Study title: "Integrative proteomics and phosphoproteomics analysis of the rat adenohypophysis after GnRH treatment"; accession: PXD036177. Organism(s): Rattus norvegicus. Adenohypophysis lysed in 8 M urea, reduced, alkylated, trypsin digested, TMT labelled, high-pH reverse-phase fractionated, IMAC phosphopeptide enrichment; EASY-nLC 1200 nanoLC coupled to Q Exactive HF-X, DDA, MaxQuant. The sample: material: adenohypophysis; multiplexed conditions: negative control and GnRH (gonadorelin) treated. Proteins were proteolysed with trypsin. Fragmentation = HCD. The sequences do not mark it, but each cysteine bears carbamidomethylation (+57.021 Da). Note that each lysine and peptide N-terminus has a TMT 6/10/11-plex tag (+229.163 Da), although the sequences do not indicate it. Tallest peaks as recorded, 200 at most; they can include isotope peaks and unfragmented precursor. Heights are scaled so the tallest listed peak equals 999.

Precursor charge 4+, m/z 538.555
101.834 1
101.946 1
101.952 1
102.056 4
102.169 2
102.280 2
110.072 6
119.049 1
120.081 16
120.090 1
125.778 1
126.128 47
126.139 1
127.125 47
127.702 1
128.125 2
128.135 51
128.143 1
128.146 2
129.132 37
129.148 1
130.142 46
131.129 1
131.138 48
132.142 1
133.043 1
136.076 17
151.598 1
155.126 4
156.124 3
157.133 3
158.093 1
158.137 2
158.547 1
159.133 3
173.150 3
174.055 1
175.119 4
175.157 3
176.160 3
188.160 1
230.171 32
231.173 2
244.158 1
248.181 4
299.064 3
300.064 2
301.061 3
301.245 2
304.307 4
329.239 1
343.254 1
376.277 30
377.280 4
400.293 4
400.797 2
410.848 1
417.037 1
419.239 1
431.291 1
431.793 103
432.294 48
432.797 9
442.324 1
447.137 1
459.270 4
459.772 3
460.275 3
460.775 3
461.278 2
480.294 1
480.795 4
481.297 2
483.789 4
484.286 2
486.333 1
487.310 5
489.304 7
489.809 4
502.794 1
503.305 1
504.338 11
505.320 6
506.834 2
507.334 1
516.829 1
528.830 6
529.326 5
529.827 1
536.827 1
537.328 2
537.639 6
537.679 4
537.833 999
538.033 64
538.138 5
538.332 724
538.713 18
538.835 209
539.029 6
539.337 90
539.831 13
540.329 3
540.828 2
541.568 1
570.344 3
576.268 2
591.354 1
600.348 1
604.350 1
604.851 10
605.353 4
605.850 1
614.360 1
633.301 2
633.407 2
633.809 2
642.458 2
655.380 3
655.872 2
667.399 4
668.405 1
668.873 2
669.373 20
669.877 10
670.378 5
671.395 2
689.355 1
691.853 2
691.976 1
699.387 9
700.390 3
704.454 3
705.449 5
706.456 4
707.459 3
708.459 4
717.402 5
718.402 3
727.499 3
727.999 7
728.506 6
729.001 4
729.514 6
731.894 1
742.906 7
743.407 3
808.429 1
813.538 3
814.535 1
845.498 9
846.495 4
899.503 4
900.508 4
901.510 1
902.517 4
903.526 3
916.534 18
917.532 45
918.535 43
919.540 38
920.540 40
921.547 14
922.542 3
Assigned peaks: 376.28 y(1) +K, 504.34 y(2) +Q, 667.40 y(3) +Y, 483.79 b(4)++, 604.85 b(6)++ +IE, 669.37 b(7)++ +E, 742.91 b(8)++ +F, 487.31 y(2)-NH3, 244.16 y(2)-NH3++, 102.06 Imm-E, 120.08 Imm-F, 136.08 Imm-Y, 230.17 whole tag, 126.13 tag reporter, 127.13 tag reporter, 128.13 tag reporter, 128.14 tag reporter, 129.13 tag reporter, 130.14 tag reporter, 131.14 tag reporter, 132.14 tag reporter iso1, 231.17 whole tag iso1, 377.28 y(1) iso1, 605.35 b(6)++ iso1, 605.85 b(6)++ iso2, 668.41 y(3) iso1, 669.88 b(7)++ iso1, 670.38 b(7)++ iso2, 743.41 b(8)++ iso1
Best match: KYSEIEEFYQK
How sure: 99%
Monoisotopic mass: 2150.1868 Da | Explained intensity: 14% | Cleavages seen: 6 of 10